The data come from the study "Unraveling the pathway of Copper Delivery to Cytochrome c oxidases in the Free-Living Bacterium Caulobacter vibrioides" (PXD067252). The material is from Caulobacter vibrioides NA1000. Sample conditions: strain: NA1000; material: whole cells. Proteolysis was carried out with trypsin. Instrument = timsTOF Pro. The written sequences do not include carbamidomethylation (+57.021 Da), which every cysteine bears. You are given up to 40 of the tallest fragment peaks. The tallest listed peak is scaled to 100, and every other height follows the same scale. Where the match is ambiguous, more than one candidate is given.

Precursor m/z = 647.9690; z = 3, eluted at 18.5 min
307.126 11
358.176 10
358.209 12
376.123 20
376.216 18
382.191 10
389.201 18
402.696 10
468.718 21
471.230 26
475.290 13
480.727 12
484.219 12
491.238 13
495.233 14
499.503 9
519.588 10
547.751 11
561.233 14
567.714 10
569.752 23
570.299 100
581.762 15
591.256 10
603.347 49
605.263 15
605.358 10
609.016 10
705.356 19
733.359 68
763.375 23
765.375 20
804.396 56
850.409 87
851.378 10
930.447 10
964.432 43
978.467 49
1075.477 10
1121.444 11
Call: ARDGAVYACQSCGAVQTK
Certainty: very high, 99%
Elemental formula: C78H128N26O28S2; Error: +1.0 ppm; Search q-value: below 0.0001; Source protein: DNA repair protein RadA (radA, A0A0H3C7A4); Protein positions: 2-19; Taxon: Caulobacter vibrioides; Observed mass: 1940.885 Da; Residues the ladder does not order: A1-A5, G13-A14, Q16-K18
Peak identities:
358.176 b7-H2O++
358.209 y3-H2O+
376.216 y3+
382.191 y7++
402.696 b8++
471.230 b5+
475.290 y4+
480.727 y9-H2O++
561.233 y10-NH3++
569.752 y10++
570.299 b6+
603.347 y6+
605.263 y11++
733.359 b7+
763.375 y7+
804.396 b8+
850.409 y8+
964.432 b9+
978.467 y9+
1075.477 b10-NH3+